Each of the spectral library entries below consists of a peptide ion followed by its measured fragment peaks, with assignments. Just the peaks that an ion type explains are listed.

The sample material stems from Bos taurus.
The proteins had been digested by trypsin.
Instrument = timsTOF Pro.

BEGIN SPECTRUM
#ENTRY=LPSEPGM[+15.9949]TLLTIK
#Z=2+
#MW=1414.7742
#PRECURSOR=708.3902
M/Z|int|Annotation
298.178|4|b3
361.243|6|y3
399.217|10|a4
427.215|16|b4
676.388|16|parent-CH4SO++
688.453|7|y6
699.381|7|parent-H2O++
829.366|3|b8
925.564|7|y9-CH4SO
989.564|45|y9
1055.526|5|b10
1205.635|9|y11
1302.682|62|y12
1415.771|100|parent
END SPECTRUM
Posterior probability: 99%

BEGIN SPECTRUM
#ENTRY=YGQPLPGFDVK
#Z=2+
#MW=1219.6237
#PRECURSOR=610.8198
M/Z|int|Annotation
215.100|3|int DV
221.095|4|b2
246.184|3|y2
321.153|3|a3
332.122|3|b3-NH3
349.146|4|b3
361.205|3|y3
417.175|20|int PGFD
491.772|3|y9-H2O++
516.244|14|int PGFDV
559.280|8|b5
565.301|6|y5
627.313|9|int PLPGFD
644.325|3|y6-H2O
662.346|100|y6
775.427|15|y7
854.465|4|y8-H2O
872.483|82|y8
1040.535|3|y10-NH3
END SPECTRUM
Posterior probability: 99%